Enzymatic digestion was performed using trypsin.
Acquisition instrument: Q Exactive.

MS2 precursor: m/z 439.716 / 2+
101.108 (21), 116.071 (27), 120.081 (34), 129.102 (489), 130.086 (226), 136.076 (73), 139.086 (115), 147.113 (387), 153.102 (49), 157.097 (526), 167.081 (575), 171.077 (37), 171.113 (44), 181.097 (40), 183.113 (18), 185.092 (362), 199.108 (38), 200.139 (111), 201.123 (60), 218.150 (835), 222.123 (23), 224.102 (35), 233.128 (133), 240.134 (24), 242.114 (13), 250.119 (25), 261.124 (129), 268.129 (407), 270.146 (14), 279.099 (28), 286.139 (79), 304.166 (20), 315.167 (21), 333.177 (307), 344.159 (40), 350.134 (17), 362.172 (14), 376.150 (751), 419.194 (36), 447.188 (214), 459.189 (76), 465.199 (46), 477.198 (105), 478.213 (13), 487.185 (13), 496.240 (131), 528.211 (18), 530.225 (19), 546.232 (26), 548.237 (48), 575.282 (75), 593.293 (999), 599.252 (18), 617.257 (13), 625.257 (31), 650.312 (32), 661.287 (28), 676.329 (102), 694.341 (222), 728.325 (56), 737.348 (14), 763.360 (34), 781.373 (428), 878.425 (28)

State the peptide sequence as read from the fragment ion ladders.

Precursor m/z 439.716 at 2+ works out to 877.417 Da neutral mass.

From the C-terminus, the y series, with water plus one proton (19.018) as its origin:
y1 147.113: +128.095 = K
y2 218.150: +71.037 = A
y3 333.177: +115.027 = D
y4 496.240: +163.063 = Y
y5 593.293: +97.053 = P
y6 694.341: +101.048 = T
y7 781.373: +87.032 = S
Intact peptide (MH+) less the final y ion: 97.05 = P

In the b series, reading runs from the N-terminus and begins at a proton (1.007):
b2 185.092: +184.085 = a gap that may be P + S (this step gives no order)
b3 286.139: +101.047 = T
b? 661.287: +375.148 = an open gap
Delta mass, final b ion to full peptide (MH+ minus water): 199.13 = a gap that may be A + K (this step gives no order)

The match is the peptide PSTPYDAK. Its calculated mass is 877.418 Da.

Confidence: near certain, 99%
Labelled peaks: 101.108 imm(K), 129.102 y1-H2O, 130.086 y1-NH3, 136.076 imm(Y), 147.113 y1, 157.097 a2, 167.081 b2-H2O, 171.113 internal TP-CO, 181.097 internal TP-H2O, 185.092 b2, 199.108 internal TP, 200.139 y2-H2O, 201.123 y2-NH3, 218.150 y2, 233.128 internal PY-CO, 261.124 internal PY, 268.129 b3-H2O, 279.099 internal YD, 286.139 b3, 315.167 y3-H2O, 333.177 y3, 344.159 internal TPY-H2O, 350.134 internal YDA, 362.172 internal TPY, 376.150 internal PYD, 447.188 internal PYDA, 477.198 internal TPYD, 496.240 y4, 575.282 y5-H2O, 593.293 y5, 661.287 b6, 676.329 y6-H2O, 694.341 y6, 763.360 y7-H2O, 781.373 y7, 878.425 precursor